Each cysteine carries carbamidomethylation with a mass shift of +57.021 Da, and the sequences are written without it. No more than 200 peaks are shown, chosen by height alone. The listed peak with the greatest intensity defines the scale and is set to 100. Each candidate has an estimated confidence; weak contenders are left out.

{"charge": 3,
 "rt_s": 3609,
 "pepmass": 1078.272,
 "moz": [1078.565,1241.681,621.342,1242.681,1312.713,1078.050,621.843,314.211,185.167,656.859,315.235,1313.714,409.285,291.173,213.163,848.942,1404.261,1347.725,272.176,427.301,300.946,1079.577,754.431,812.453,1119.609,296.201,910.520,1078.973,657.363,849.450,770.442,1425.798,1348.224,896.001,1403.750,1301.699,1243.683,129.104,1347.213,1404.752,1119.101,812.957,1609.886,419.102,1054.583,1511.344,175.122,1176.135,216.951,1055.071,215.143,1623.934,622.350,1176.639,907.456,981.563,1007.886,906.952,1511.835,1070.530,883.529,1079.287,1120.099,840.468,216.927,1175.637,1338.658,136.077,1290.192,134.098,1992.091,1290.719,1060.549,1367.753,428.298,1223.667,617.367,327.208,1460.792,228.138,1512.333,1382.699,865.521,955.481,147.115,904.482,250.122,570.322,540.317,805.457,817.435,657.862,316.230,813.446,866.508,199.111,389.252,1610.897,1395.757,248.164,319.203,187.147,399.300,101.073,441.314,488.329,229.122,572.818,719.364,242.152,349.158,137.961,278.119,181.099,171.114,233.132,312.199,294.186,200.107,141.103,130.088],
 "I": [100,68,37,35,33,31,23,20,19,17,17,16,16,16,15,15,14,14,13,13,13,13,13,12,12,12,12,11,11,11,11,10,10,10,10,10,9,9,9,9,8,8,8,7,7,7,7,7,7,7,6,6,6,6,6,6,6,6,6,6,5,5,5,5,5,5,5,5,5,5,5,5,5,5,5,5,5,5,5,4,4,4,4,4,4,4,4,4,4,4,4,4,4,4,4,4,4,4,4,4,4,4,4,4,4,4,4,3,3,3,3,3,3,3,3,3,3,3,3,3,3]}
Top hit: LVTILDDLIENQKNPTIAPYAGVHEVTLR
Est. probability: 99%
Lower-ranked matches: -
Molecular formula: C145H238N38O45 | Monoisotopic mass: 3231.7503 Da | Share of listed intensity explained: 59% | Bonds covered: 21 of 28 | Species: Carnobacterium maltaromaticum | Order not shown by the fragments: L1-V2, N11-Q12, K13-N14, P15-T16, G22-V23, T27-L28
Ions assigned:
175.122 → y1
389.252 → y3
488.329 → y4
617.367 → y5
754.431 → y6
910.520 → y8
981.563 → y9
572.818 → y10^2
1241.681 → y11
621.342 → y11^2
1312.713 → y12
656.859 → y12^2
1425.798 → y13
1623.934 → y15
812.453 → y15^2
1054.583 → y19^2
1119.101 → y20^2
1175.637 → y21^2
1347.213 → y24^2
1403.750 → y25^2
213.163 → b2
314.211 → b3
427.301 → b4
770.442 → b7
883.529 → b8
1367.753 → b12
1609.886 → b14
805.457 → b14^2
904.482 → b16^2
1992.091 → b18
1223.667 → y11-H2O
296.201 → b3-H2O
409.285 → b4-H2O
865.521 → b8-H2O
896.001 → b16-NH3^2
185.167 → a2
399.300 → a4
171.114 → int(PT-CO)
181.099 → int(PT-H2O)
187.147 → int(TI-CO)
199.111 → int(PT)
215.143 → int(TI)
228.138 → int(AGV)
229.122 → int(LD)
101.073 → imm Q
136.077 → imm Y
621.843 → y11^2 isotope
622.350 → y11^2 2nd isotope
657.363 → y12^2 isotope
657.862 → y12^2 2nd isotope
812.957 → y15^2 isotope
1119.609 → y20^2 isotope
1176.135 → y21^2 isotope
1176.639 → y21^2 2nd isotope
1242.681 → y11 isotope
1243.683 → y11 2nd isotope
1313.714 → y12 isotope
1347.725 → y24^2 isotope
1348.224 → y24^2 2nd isotope
1404.261 → y25^2 isotope
1404.752 → y25^2 2nd isotope
1610.897 → b14 isotope

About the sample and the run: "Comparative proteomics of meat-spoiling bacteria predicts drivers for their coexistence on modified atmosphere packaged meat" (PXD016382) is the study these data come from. The sample: material: bacterial cells; medium: meat simulation medium; time: exponential growth phase. Proteolysis: trypsin. Instrument: Q Exactive HF-X (fragmentation by HCD).